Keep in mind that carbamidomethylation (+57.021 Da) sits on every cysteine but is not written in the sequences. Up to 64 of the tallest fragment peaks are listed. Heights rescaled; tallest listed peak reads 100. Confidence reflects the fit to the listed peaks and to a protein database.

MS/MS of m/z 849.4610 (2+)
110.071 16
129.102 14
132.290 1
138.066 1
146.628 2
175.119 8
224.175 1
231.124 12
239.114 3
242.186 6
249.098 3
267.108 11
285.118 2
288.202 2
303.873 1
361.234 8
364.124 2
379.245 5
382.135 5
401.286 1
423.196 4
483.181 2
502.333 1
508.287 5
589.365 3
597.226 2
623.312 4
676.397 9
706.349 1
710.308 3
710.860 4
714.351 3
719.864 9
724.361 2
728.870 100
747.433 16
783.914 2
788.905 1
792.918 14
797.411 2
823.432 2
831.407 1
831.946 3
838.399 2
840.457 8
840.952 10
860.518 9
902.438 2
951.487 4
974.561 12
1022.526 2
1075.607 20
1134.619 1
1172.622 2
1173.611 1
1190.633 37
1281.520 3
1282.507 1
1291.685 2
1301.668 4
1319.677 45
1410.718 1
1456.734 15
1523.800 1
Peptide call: LKHEDTNLASSTLLR
How sure: 50%
Next best: LKHEDTNLASSTIIR [50%]
The I/L forms fit the peaks equally well.
Neutral mass: 1696.907 Da
Marked peaks for the first candidate: 728.870: y13^2, 1319.677: y12, 1190.633: y11, 1075.607: y10, 747.433: y7, 110.071: imm H, 1456.734: y13, 792.918: y14^2, 974.561: y9, 267.108: internal-HE, 840.952: precursor-17^2, 676.397: y6, 719.864: y13-18^2, 860.518: y8, 361.234: b3-18, 175.119: y1, 840.457: precursor-18^2, 242.186: b2, 508.287: b4, 382.135: internal-HED, 379.245: b3, 623.312: b5, 951.487: b8, 1301.668: y12-18, 239.114: internal-HE-28, 589.365: y5, 249.098: internal-HE-18, 1022.526: b9, 838.399: b7, 288.202: y2, 724.361: b6, 483.181: internal-HEDT, 364.124: internal-HED-18, 783.914: y14-18^2, 1172.622: y11-18, 1523.800: b14, 706.349: b6-18, 1173.611: y11-17, 1410.718: b13, 502.333: y4, 224.175: b2-18, 401.286: y3

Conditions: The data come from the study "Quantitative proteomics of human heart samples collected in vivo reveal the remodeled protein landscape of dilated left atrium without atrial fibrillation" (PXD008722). Species sampled: Homo sapiens. The sample: material: right atrium biopsy; clinical group: mitral valve regurgitation; fraction: 3. Protease: trypsin. How were the spectra acquired? On Q Exactive, using HCD.